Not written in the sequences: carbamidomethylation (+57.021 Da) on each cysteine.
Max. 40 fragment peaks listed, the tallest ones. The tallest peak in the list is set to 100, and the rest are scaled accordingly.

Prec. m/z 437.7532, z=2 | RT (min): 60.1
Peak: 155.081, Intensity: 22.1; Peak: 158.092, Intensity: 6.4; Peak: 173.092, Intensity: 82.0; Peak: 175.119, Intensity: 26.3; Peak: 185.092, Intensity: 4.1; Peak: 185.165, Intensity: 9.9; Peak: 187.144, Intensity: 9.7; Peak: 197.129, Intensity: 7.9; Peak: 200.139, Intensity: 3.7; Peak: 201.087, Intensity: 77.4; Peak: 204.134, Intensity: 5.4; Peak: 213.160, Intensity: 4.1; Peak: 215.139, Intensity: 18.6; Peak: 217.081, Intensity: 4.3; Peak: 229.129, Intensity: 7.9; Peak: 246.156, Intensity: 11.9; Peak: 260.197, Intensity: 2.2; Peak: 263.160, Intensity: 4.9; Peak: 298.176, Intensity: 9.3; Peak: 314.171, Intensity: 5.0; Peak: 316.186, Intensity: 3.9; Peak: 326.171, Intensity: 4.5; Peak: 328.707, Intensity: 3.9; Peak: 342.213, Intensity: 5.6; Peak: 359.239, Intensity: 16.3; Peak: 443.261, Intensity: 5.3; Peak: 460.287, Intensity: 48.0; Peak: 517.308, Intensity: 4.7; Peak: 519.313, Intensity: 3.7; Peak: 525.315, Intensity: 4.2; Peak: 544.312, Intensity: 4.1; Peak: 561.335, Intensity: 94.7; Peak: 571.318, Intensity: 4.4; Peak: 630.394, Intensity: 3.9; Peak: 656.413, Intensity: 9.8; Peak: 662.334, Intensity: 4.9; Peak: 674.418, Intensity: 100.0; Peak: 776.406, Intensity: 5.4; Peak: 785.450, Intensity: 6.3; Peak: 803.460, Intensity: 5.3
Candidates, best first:
1. AELTTLAR (very likely, 90%)
Formula: C37H67N11O13; Monoisotopic mass: 873.4920 Da; Precursor error: -0.2 ppm; Measured neutral mass: 873.492 Da
Assigned peaks: y1-NH3 (158.09) | a2 (173.09) | y1 (175.12) | internal-LT-CO (187.14) | internal-LT-H2O (197.13) | b2 (201.09) | internal-LT (215.14) | y2-NH3 (229.13) | y2 (246.16) | internal-LTT-H2O (298.18) | b3 (314.17) | internal-LTT (316.19) | y6-H2O(2+) (328.71) | y3-NH3 (342.21) | y3 (359.24) | y4-NH3 (443.26) | y4 (460.29) | y5-NH3 (544.31) | y5 (561.34) | y6-H2O (656.41) | y6 (674.42) | y7-H2O (785.45) | y7 (803.46)

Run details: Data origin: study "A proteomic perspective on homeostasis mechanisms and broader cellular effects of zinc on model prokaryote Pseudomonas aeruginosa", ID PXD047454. Sample organism: Pseudomonas aeruginosa PAO1. Sample conditions: material: cells; medium: M9 minimal medium; time: 16 h (mid-log phase). Cleaved with trypsin. Measured on Q Exactive.